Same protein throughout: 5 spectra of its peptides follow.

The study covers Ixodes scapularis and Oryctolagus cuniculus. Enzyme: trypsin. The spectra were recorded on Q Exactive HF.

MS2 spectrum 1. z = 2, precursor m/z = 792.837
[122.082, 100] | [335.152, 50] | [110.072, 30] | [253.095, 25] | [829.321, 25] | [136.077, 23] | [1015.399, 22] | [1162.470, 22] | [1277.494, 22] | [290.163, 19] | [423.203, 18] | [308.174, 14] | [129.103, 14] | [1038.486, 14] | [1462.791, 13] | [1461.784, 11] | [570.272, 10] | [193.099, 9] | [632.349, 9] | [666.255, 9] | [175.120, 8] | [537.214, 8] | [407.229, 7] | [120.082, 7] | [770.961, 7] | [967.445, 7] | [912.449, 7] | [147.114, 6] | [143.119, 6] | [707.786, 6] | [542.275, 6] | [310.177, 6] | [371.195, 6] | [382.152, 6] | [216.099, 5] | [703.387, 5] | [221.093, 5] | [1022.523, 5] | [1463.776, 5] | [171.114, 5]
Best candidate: GLHDFWYESDC[Carbamidomethyl]R
ID confidence: high
Next best: n/a
Fragment ions: 175.12 = y1 | 335.15 = y2 | 537.21 = y4 | 666.26 = y5 | 829.32 = y6 | 1015.40 = y7 | 1162.47 = y8 | 1277.49 = y9 | 707.79 = y10(2+) | 171.11 = b2 | 308.17 = b3 | 423.20 = b4 | 570.27 = b5 | 290.16 = b3-H2O | 143.12 = a2 | 542.28 = a5 | 253.10 = internal HD | 110.07 = H immonium | 120.08 = F immonium | 136.08 = Y immonium

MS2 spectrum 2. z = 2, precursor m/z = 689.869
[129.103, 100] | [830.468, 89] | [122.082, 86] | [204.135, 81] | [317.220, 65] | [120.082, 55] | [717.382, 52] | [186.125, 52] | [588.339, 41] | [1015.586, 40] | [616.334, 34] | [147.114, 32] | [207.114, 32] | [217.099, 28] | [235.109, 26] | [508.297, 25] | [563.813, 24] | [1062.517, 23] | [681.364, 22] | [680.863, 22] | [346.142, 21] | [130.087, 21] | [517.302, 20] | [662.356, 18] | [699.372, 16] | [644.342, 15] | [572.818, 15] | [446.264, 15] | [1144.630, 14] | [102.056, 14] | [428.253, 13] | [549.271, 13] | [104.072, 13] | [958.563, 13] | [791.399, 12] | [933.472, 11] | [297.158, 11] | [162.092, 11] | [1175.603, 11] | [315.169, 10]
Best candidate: FSEGKLEAAELGK
ID confidence: high
Next best: n/a
Fragment ions: 147.11 = y1 | 204.14 = y2 | 317.22 = y3 | 446.26 = y4 | 517.30 = y5 | 588.34 = y6 | 717.38 = y7 | 830.47 = y8 | 958.56 = y9 | 1015.59 = y10 | 508.30 = y10(2+) | 1144.63 = y11 | 572.82 = y11(2+) | 616.33 = y12(2+) | 235.11 = b2 | 549.27 = b5 | 662.36 = b6 | 791.40 = b7 | 933.47 = b9 | 1062.52 = b10 | 1175.60 = b11 | 129.10 = y1-H2O | 130.09 = y1-NH3 | 186.13 = y2-H2O | 428.25 = y4-H2O | 699.37 = y7-H2O | 563.81 = y11-H2O(2+) | 217.10 = b2-H2O | 346.14 = b3-H2O | 644.34 = b6-H2O | 207.11 = a2 | 680.86 = parent-H2O(2+) | 297.16 = internal EGK-H2O | 315.17 = internal EGK | 102.06 = E immonium | 120.08 = F immonium | 681.36 = parent-H2O(2+) 13C

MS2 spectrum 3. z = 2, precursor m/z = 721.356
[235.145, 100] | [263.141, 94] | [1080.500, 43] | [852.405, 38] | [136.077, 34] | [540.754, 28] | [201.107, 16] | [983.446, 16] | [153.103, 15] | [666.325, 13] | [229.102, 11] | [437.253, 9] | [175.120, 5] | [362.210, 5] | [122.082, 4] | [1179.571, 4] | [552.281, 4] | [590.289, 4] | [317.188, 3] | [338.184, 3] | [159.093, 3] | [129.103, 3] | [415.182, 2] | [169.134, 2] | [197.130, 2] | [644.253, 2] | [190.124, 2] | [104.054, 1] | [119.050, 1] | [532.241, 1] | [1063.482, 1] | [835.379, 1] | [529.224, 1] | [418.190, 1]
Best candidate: YVVPMWNDVYR
ID confidence: high
Next best: n/a
Fragment ions: 175.12 = y1 | 338.18 = y2 | 437.25 = y3 | 552.28 = y4 | 666.33 = y5 | 852.41 = y6 | 983.45 = y7 | 1080.50 = y8 | 540.75 = y8(2+) | 1179.57 = y9 | 590.29 = y9(2+) | 263.14 = b2 | 362.21 = b3 | 835.38 = y6-NH3 | 418.19 = y6-NH3(2+) | 1063.48 = y8-NH3 | 532.24 = y8-NH3(2+) | 235.15 = a2 | 169.13 = internal VP-CO | 197.13 = internal VP | 201.11 = internal PM-CO | 229.10 = internal PM | 415.18 = internal PMW | 529.22 = internal PMWN | 644.25 = internal PMWND | 104.05 = M immonium | 136.08 = Y immonium | 159.09 = W immonium

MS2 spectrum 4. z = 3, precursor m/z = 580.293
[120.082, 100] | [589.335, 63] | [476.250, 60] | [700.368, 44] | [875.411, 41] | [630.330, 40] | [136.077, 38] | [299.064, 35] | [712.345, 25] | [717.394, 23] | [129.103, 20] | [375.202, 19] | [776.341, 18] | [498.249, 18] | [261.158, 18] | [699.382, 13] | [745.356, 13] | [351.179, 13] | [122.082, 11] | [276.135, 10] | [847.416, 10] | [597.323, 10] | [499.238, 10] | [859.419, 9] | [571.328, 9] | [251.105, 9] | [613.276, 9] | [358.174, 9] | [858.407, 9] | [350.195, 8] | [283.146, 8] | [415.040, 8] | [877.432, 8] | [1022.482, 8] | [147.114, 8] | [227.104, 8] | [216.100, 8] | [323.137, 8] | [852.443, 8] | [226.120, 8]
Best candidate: VNHFVDYFQLTNNK
ID confidence: high
Next best: n/a
Fragment ions: 147.11 = y1 | 261.16 = y2 | 375.20 = y3 | 476.25 = y4 | 589.34 = y5 | 717.39 = y6 | 351.18 = b3 | 498.25 = b4 | 597.32 = b5 | 712.35 = b6 | 875.41 = b7 | 1022.48 = b8 | 129.10 = y1-H2O | 358.17 = y3-NH3 | 571.33 = y5-H2O | 699.38 = y6-H2O | 700.37 = y6-NH3 | 350.20 = y6-H2O(2+) | 847.42 = a7 | 216.10 = internal TN | 276.14 = internal FQ | 120.08 = F immonium | 136.08 = Y immonium

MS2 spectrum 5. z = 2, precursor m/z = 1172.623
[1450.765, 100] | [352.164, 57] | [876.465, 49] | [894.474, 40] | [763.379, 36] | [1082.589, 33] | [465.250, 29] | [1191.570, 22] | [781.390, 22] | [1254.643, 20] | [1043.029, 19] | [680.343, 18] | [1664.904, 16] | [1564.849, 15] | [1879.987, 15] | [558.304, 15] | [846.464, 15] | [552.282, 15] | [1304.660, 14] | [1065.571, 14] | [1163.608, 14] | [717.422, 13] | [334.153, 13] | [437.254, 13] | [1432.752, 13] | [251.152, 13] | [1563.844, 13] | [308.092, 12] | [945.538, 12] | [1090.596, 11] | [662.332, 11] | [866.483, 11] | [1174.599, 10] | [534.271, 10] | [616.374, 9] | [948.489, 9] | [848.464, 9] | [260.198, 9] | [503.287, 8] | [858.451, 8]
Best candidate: VDHLSQTLPVGDHVETLQDLK
ID confidence: high
Next best: n/a
Fragment ions: 260.20 = y2 | 503.29 = y4 | 616.37 = y5 | 717.42 = y6 | 846.46 = y7 | 945.54 = y8 | 1082.59 = y9 | 1254.64 = y11 | 1450.77 = y13 | 1563.84 = y14 | 1664.90 = y15 | 1879.99 = y17 | 1065.57 = y19(2+) | 352.16 = b3 | 465.25 = b4 | 552.28 = b5 | 680.34 = b6 | 781.39 = b7 | 894.47 = b8 | 1090.60 = b10 | 1043.03 = b19(2+) | 1432.75 = y13-H2O | 334.15 = b3-H2O | 534.27 = b5-H2O | 662.33 = b6-H2O | 763.38 = b7-H2O | 876.47 = b8-H2O | 437.25 = a4 | 866.48 = a8 | 1163.61 = parent-H2O(2+) | 251.15 = internal HL | 1564.85 = y14 13C

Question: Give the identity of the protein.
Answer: Hemelipoglycoprotein, putative (IscW_ISCW021709, B7Q406, Ixodes scapularis).